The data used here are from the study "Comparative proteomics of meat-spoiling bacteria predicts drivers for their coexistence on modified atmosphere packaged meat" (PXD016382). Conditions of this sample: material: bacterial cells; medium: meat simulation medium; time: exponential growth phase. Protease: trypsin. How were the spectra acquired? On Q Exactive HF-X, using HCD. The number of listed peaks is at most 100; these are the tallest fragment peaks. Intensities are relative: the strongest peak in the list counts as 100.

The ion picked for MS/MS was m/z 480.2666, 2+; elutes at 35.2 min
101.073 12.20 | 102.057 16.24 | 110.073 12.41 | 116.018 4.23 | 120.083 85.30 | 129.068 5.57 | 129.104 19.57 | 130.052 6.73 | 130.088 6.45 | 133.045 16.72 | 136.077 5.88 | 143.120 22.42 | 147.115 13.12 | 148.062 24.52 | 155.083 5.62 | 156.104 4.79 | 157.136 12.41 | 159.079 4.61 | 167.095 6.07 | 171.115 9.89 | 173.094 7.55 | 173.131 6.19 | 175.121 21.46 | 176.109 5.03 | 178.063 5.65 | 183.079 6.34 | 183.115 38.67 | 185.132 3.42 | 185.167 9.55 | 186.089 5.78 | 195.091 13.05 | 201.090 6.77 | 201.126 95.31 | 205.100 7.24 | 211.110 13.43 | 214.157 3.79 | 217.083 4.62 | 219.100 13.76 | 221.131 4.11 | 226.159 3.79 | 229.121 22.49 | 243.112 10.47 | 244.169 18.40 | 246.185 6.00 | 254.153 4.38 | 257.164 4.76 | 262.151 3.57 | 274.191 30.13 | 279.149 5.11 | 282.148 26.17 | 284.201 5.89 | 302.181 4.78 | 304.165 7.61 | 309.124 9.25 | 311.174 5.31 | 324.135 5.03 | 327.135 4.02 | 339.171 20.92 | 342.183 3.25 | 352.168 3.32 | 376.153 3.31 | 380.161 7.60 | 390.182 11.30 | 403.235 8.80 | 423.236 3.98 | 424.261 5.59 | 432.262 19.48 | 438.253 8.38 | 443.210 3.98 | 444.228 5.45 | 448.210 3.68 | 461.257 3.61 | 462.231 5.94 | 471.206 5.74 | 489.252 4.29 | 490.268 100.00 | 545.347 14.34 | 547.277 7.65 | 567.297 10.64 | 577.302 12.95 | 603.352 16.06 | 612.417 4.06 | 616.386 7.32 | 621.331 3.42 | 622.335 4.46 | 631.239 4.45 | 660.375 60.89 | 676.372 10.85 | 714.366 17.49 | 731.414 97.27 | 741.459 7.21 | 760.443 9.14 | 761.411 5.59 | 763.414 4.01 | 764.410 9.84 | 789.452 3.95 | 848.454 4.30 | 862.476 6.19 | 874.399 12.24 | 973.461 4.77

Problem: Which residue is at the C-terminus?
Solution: R (arginine).

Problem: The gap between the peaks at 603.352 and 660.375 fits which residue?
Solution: That is a gap of 57.023, so it matches glycine (G) (residue mass 57.021).

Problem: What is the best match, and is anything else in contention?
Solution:
1) EVAGISEVR [99%]

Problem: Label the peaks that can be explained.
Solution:
mz,ion
101.073,AG-CO internal
102.057,a1
129.068,AG internal
175.121,y1
201.126,a2
211.110,b2-H2O
217.083,SE internal
229.121,b2
257.164,y2-NH3
274.191,y2
282.148,b3-H2O
302.181,y5^2
339.171,b4-H2O
403.235,y3
490.268,y4
603.352,y5
660.375,y6
731.414,y7
Probably mixed in: GLLVSSQGAK, charge 2, m/z 480.29; its peaks: y1 147.115, b2 171.115, b3 284.201, y6 577.302, y7 676.372, y8 789.452